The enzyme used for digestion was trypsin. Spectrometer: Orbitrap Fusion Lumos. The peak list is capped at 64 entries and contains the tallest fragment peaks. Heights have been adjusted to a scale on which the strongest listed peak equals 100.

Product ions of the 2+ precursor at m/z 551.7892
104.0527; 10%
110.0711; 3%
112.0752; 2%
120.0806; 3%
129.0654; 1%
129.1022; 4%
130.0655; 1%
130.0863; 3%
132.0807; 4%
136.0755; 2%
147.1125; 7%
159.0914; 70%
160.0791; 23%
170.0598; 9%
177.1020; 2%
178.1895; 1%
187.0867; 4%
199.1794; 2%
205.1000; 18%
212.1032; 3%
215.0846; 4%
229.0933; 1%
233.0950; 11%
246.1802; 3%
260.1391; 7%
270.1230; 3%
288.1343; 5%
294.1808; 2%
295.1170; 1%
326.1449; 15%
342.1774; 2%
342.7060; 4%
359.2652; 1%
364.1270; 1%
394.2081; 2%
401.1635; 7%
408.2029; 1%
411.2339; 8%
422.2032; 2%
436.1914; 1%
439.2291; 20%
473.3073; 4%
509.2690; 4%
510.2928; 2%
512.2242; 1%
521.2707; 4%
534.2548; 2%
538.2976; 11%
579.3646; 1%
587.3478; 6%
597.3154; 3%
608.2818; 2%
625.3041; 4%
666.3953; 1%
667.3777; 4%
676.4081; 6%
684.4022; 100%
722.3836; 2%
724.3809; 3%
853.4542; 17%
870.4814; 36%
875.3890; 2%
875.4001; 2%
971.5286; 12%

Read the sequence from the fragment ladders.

Precursor (2+) at m/z 551.7892: neutral mass 1101.564 Da.

The y ladder begins at 19.018 (water plus a proton) and is read from the C-terminus:
y1 147.1125: +128.0947 = K
y2 246.1802: +99.0677 = V
y3 359.2652: +113.0850 = L/I
y4 473.3073: +114.0421 = N
y5 587.3478: +114.0405 = N
y6 684.4022: +97.0544 = P
y7 870.4814: +186.0792 = W
y8 971.5286: +101.0472 = T
Spacing between the final y ion and MH+: 131.04 = M

The peptide assignment is MTWPNNIVK, for which the calculated mass is 1101.564 Da. The masses do not tell L from I, so that choice is not read from the ladders.

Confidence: 0.99
Fragment assignments: 104.0527 [immonium M]; 129.1022 [y1-H2O]; 130.0863 [y1-NH3]; 147.1125 [y1]; 159.0914 [immonium W]; 205.1000 [a2]; 212.1032 [int PN]; 215.0846 [b2-H2O]; 229.0933 [int NN]; 233.0950 [b2]; 246.1802 [y2]; 260.1391 [int TW-CO]; 270.1230 [int TW-H2O]; 288.1343 [int TW]; 294.1808 [y5^2]; 326.1449 [int PNN]; 342.1774 [int NNI]; 342.7060 [y6^2]; 359.2652 [y3]; 401.1635 [b3-H2O]; 439.2291 [int PNNI]; 473.3073 [y4]; 512.2242 [int WPNN]; 538.2976 [int PNNIV]; 587.3478 [y5]; 667.3777 [y6-NH3]; 684.4022 [y6]; 853.4542 [y7-NH3]; 870.4814 [y7]; 971.5286 [y8]